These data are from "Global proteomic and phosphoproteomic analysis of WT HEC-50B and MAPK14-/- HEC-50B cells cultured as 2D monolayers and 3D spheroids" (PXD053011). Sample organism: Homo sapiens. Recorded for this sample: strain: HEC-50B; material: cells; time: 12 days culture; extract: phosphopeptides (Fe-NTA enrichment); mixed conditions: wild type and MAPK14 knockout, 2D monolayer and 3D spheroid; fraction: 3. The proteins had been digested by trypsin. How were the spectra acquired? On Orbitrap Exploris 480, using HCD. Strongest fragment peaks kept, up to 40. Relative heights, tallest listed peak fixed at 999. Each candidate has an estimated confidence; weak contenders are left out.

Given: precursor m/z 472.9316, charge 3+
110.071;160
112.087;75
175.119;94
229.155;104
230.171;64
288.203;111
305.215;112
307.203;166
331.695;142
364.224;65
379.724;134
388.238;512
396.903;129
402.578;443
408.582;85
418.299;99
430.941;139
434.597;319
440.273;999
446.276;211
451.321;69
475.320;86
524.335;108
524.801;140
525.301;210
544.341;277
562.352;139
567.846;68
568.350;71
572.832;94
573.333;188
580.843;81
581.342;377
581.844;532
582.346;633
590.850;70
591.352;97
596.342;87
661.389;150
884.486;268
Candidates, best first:
1) (+304.21)-LGS(+79.97)PHRRPL 80%
2) (+304.21)-GIS(+79.97)PPHRIR 5%
The evidence is split between these peptides.
Labelled peaks for the leading candidate: 229.155 [y2], 388.238 [y6++], 418.299 [b1], 475.320 [b2], 524.335 [y4-NH3], 661.389 [y5-NH3], 379.724 [y6-NH3++], 544.341 [b3-H3PO4], 440.273 [parent-H3PO4+++], 110.071 [immonium H], 112.087 [immonium R-NH3], 305.215 [intact tag]